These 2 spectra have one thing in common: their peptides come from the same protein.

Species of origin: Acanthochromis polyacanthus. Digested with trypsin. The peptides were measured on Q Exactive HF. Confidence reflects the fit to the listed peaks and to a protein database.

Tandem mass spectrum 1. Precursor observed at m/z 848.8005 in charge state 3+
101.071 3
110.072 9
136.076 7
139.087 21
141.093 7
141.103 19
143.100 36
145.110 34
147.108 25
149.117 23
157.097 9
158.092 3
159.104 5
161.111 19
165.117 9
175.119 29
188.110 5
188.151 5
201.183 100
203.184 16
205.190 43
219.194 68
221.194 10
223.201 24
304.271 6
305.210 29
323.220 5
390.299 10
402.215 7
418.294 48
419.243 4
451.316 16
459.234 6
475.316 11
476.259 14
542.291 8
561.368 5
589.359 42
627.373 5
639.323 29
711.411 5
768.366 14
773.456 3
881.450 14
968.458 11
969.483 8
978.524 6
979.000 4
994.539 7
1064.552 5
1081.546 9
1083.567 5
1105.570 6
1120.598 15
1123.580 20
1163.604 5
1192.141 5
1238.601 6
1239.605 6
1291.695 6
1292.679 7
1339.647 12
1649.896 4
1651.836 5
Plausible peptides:
1. (+304.21)-LGNPSK(+304.21)TDEIIEYGPFR, confident
Identified fragments:
y1: 175.12
y3: 419.24
y4: 476.26
y5: 639.32
y6: 768.37
y7: 881.45
y8: 994.54
y9: 1123.58
y10: 1238.60
y11: 1339.65
y14++: 978.52
b1: 418.29
b2: 475.32
b3: 589.36
b5: 773.46
b8++: 711.41
y1-NH3: 158.09
y3-NH3: 402.22
y4-NH3: 459.23
y9-H2O: 1105.57
a1: 390.30
a3: 561.37
immonium Y: 136.08
whole tag: 305.21
y10 isotope: 1239.61

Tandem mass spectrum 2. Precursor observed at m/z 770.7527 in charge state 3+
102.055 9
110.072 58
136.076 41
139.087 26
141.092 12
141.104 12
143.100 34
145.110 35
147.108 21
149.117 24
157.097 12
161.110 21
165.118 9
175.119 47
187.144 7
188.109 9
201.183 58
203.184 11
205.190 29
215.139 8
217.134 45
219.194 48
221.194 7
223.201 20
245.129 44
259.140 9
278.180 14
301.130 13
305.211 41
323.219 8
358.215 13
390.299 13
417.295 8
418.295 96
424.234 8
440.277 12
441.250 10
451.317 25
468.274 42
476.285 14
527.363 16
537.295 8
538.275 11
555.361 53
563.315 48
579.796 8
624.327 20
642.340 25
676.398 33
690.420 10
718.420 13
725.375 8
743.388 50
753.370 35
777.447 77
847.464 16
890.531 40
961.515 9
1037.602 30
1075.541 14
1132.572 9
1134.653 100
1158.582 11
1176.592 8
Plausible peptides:
1. (+304.21)-IHYENNTPFLTISSITR, confident
Identified fragments:
y1: 175.12
y4: 476.29
y5: 563.32
y6: 676.40
y7: 777.45
y8: 890.53
y9: 1037.60
y10: 1134.65
b1: 418.30
b2: 555.36
b2++: 278.18
b3: 718.42
b4: 847.46
b4++: 424.23
b5: 961.52
b6: 1075.54
b6++: 538.28
b7: 1176.59
y2-NH3: 259.14
b7-H2O: 1158.58
b7-H2O++: 579.80
a1: 390.30
a2: 527.36
a3: 690.42
internal LT-CO: 187.14
internal LT: 215.14
internal PF-CO: 217.13
internal PF: 245.13
internal HY: 301.13
internal PFL: 358.22
immonium E: 102.06
immonium H: 110.07
immonium Y: 136.08
whole tag: 305.21

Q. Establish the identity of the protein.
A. Dolichyl-diphosphooligosaccharide--protein glycosyltransferase subunit 1 (A0A3Q1ECQ9).

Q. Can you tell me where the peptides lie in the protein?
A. LGNPSKTDEIIEYGPFR (181-197), IHYENNTPFLTISSITR (209-225).

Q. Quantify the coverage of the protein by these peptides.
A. The peptides include 34 of the 600 residues of the protein (6%).